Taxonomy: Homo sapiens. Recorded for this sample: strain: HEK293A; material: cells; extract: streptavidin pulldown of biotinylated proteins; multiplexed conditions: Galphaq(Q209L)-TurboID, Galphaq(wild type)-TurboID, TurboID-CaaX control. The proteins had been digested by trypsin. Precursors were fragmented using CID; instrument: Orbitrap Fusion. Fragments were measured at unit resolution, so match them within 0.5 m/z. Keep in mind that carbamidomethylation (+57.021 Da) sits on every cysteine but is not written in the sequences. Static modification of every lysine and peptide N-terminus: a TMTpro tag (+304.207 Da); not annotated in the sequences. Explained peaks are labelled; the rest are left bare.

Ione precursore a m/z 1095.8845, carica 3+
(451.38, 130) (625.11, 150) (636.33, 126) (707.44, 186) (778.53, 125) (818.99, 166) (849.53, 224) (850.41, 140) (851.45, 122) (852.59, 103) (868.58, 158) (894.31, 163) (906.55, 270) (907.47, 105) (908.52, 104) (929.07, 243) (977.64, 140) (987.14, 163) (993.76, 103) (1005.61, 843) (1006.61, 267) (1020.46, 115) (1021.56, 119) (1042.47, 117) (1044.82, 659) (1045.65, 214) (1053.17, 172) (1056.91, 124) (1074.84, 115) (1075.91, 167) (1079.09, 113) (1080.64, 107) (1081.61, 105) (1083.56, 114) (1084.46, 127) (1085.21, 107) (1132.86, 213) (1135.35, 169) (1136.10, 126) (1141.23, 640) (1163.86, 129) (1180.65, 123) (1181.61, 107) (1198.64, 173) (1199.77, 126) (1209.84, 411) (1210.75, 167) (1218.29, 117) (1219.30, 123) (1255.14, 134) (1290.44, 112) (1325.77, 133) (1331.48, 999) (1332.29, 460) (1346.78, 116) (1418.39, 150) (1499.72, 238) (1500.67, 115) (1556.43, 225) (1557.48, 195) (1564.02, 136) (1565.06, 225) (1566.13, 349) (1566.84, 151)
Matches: unidentified